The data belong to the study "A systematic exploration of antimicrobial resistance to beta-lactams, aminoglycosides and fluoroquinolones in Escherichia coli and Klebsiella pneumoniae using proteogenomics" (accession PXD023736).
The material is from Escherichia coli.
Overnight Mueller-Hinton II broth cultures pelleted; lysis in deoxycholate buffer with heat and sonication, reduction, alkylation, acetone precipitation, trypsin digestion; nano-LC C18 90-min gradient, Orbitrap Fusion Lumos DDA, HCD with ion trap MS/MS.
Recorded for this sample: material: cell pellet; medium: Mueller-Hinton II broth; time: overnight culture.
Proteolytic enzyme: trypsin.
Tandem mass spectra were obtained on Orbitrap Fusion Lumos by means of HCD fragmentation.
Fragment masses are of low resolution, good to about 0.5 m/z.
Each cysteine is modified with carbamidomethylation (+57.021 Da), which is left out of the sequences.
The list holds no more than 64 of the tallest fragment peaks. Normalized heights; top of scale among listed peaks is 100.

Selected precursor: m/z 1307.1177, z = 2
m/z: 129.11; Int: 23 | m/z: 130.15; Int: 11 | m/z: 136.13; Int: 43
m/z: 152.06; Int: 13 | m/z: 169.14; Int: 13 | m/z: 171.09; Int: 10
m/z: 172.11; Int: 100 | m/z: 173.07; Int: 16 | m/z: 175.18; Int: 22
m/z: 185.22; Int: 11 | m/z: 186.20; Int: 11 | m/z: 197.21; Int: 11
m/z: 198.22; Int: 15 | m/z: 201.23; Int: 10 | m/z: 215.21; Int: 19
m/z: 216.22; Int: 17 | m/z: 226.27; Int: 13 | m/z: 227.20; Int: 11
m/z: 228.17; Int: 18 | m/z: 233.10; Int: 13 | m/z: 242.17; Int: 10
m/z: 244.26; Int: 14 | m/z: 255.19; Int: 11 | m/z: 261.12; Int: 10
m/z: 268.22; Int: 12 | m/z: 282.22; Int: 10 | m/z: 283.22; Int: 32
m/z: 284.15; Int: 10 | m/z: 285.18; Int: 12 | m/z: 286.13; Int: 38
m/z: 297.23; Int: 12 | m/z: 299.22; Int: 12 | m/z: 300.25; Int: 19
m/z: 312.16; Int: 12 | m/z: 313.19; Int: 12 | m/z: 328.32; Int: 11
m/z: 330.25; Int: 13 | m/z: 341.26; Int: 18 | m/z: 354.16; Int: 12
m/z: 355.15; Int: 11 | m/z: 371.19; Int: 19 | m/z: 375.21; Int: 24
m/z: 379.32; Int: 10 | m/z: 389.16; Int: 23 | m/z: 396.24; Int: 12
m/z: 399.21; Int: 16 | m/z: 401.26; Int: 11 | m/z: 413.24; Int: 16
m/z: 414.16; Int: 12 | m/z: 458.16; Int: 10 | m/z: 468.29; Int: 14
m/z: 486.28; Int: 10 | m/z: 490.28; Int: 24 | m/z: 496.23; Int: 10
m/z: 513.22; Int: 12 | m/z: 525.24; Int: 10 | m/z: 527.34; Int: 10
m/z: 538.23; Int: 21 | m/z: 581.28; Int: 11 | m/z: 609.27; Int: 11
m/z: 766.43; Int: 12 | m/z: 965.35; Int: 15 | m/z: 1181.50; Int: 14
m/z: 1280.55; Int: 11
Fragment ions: y1 +R (175.18) | y3 +TV (375.21) | y4 +D (490.28) | b2 +VD (215.21) | b3 +A (286.13) | b4 +I (399.21) | b3-H2O (268.22) | b6-NH3 (609.27) | a4 (371.19) | immonium Y (136.13)
Candidate peptides:
* VDAILNLGAECIVTDM[Oxidation]NYDDTVR, probability 90%
Modifications: oxidation on M16; Molecular formula: C109H177N29O41S2; Monoisotopic mass: 2612.2098 Da; Precursor error: +4.2 ppm; Matched intensity: 22%; From protein: Diaminopropionate ammonia-lyase (ygeX, P66901); Location: 151-173; Precursor neutral mass: 2612.221 Da; Residues whose order the peaks leave open: V1-D2, L5-D19, T21-V22